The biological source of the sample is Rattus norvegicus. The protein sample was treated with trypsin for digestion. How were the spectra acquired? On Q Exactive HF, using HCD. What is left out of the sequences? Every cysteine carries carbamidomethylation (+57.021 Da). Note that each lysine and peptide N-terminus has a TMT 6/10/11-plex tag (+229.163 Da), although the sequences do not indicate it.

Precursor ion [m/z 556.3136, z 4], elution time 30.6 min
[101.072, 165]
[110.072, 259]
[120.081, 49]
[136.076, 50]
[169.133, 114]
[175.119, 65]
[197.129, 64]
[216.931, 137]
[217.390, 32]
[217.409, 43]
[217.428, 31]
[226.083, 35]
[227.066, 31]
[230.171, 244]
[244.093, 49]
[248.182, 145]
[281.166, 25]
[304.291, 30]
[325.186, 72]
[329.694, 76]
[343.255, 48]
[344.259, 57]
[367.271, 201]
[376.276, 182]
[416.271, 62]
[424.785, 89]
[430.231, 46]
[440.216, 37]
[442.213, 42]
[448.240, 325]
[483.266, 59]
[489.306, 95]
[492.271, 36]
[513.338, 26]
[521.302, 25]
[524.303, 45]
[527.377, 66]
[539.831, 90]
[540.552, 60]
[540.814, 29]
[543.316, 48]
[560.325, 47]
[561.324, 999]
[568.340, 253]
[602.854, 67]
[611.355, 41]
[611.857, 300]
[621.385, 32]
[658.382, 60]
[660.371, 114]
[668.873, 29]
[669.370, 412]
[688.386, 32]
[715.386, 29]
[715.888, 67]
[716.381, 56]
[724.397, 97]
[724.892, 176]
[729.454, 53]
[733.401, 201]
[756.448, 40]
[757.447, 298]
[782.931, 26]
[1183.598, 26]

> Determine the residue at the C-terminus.
That is lysine (K).

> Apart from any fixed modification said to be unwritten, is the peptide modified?
Yes. Modification entry: dioxidation on W1.

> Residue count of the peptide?
13 residues long.

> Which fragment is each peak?
376.276 y_1 +K | 367.271 y_2^2+ +K | 424.785 y_3^2+ +D | 489.306 y_4^2+ +E | 539.831 y_5^2+ +T | 568.340 y_6^2+ +G | 611.857 y_7^2+ +S | 669.370 y_8^2+ +D | 733.401 y_9^2+ +Q | 782.931 y_10^2+ +V | 448.240 b_1 +W[+31.9898] | 561.324 b_2 +L | 658.382 b_3 +P | 757.447 b_4 +V | 416.271 y_3-NH3^2+ | 602.854 y_7-H2O^2+ | 660.371 y_8-H2O^2+ | 724.397 y_9-H2O^2+ | 724.892 y_9-NH3^2+ | 543.316 b_2-H2O | 729.454 a_4 | 169.133 PV-CO internal | 197.129 PV internal | 244.093 QD internal | 325.186 PVQ internal | 440.216 PVQD internal | 101.072 imm. Q | 230.171 whole tag

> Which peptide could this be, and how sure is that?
{"W[+31.9898]LPVQDSGTEDKK": "90%"}